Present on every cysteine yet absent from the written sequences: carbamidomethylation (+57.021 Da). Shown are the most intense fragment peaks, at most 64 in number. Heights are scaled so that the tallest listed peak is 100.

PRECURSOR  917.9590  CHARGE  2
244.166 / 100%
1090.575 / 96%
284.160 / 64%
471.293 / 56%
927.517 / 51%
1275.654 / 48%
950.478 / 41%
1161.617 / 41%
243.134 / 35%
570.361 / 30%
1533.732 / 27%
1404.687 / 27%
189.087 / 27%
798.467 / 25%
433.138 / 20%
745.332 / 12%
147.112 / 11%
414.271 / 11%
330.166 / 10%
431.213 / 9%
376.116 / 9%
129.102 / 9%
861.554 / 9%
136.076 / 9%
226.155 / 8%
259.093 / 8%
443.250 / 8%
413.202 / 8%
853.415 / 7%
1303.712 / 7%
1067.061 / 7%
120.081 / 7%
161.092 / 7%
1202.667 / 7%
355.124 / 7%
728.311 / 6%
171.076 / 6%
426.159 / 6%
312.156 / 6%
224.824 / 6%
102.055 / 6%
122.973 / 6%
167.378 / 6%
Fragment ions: 102.055 = imm(E), 129.102 = y1-H2O, 136.076 = imm(Y), 147.112 = y1, 161.092 = a2, 171.076 = b2-H2O, 189.087 = b2, 226.155 = y2-H2O, 243.134 = int LE, 244.166 = y2, 259.093 = int EE, 284.160 = b3-H2O, 413.202 = b4-H2O, 414.271 = y4, 431.213 = b4, 471.293 = y5, 570.361 = y6, 728.311 = b7-NH3, 745.332 = b7, 798.467 = y8, 927.517 = y9, 1090.575 = y10, 1161.617 = y11, 1275.654 = y12, 1404.687 = y13, 1533.732 = y14
Interpretation: STLEENAYEDIVGGLPK (confidence 0.99)
PTMs: none; Formula: C80H127N19O30; Precursor error: +2.1 ppm; Backbone bonds with an ion: 13 of 16; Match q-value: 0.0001; Protein match: DENN domain-containing protein 2B (Dennd2b, Q924W7); Position in protein: 478-494; Protein's organism: Mus musculus; Neutral mass: 1833.903 Da; Stretches of unproven order: S1-T2, D10-I11, G14-L15

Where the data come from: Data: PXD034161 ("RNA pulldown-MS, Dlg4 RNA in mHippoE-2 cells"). This sample is of Mus musculus origin. Recorded for this sample: strain: mHippoE-2; material: hippocampal cell line lysate; extract: RNA pulldown, streptavidin-agarose, biotin elution. Digestion enzyme: trypsin. Run on Q Exactive HF.